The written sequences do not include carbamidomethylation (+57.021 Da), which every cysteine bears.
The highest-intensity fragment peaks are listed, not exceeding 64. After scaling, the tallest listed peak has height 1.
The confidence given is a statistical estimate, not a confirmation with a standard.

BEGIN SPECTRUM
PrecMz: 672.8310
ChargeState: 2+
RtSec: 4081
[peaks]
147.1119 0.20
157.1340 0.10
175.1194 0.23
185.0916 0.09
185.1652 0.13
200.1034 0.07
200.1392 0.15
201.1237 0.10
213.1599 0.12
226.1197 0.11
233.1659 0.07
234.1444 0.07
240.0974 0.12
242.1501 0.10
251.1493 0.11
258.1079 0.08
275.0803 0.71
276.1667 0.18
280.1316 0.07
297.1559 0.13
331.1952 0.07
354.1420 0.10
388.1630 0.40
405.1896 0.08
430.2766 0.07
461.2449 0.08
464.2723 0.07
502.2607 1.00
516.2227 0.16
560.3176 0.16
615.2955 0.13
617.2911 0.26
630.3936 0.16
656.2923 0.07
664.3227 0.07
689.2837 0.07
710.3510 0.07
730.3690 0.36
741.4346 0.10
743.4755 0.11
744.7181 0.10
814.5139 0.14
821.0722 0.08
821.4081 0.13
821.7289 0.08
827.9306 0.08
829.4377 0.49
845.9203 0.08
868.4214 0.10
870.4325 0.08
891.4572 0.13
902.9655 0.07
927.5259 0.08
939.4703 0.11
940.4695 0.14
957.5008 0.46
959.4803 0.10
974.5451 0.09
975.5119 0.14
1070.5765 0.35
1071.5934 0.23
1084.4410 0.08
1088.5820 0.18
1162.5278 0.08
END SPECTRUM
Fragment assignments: y1 +R = 175.1194; y2 +T = 276.1667; y4 +PE = 502.2607; y5 +D = 617.2911; y6 +L = 730.3690; y7 +V = 829.4377; y8 +Q = 957.5008; y9 +L = 1070.5765; b2 +NC = 275.0803; b3 +L = 388.1630; b4 +Q = 516.2227; b5 +V = 615.2955; b8 +LDP = 940.4695; parent-NH3^2 = 664.3227; internal VL-CO = 185.1652; internal VL = 213.1599; internal LQ = 242.1501
Best hit: NCLQVLDPETR [high]
Modified residues: only the fixed ones; Formula: C55H93N17O20S; Cleavages seen: 9 of 10; Source protein: Rab9 effector protein with kelch motifs (Rabepk, G3I8S0); Measured neutral mass: 1343.647 Da; Stretches of unproven order: N1-C2

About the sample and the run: The sample was prepared from Cricetulus griseus. Digest: trypsin. For these measurements the instrument was Orbitrap Eclipse and fragmentation was done by HCD.